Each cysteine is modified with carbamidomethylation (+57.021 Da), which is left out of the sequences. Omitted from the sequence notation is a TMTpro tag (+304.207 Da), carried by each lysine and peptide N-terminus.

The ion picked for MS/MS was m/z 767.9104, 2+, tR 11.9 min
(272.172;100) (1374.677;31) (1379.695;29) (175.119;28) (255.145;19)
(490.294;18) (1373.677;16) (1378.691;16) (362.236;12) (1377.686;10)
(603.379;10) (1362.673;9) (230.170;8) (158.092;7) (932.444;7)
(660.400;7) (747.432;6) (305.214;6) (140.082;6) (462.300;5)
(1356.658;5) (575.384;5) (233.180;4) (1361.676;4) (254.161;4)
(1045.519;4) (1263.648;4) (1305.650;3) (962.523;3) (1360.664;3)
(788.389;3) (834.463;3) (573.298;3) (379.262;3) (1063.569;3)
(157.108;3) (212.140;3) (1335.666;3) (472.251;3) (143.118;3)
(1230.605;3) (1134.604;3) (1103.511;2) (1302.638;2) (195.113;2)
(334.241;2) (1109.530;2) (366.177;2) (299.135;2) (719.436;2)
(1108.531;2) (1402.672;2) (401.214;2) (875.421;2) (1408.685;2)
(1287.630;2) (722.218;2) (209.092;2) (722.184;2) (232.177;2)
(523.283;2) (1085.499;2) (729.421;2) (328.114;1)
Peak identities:
175.119: y1
272.172: y2
401.214: y3
472.251: y4
573.298: y5
788.389: y7
875.421: y8
932.444: y9
1045.519: y10
362.236: b1
490.294: b2
603.379: b3
660.400: b4
747.432: b5
834.463: b6
962.523: b7
1063.569: b8
1134.604: b9
1263.648: b10
157.108: y1-18
158.092: y1-17
254.161: y2-18
255.145: y2-17
729.421: b5-18
334.241: a1
462.300: a2
575.384: a3
719.436: a5
305.214: whole tag
Rank 1: GQLGSSQTAEPR (prob. 0.99)
Precursor mass error: -0.6 ppm
Share of listed intensity explained: 59%
Cleavages seen: 11 of 11
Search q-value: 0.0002
Protein: Junction mediating and regulatory protein, p53 cofactor (Jmy, M0R8J3)
Residues: 728-739
Species: Rattus norvegicus
Neutral mass: 1533.806 Da

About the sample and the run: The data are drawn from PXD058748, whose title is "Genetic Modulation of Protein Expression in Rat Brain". The sample is from Rattus norvegicus. Recorded for this sample: material: whole brain. The enzyme used for digestion was trypsin. Recorded with HCD fragmentation (instrument: Orbitrap Fusion).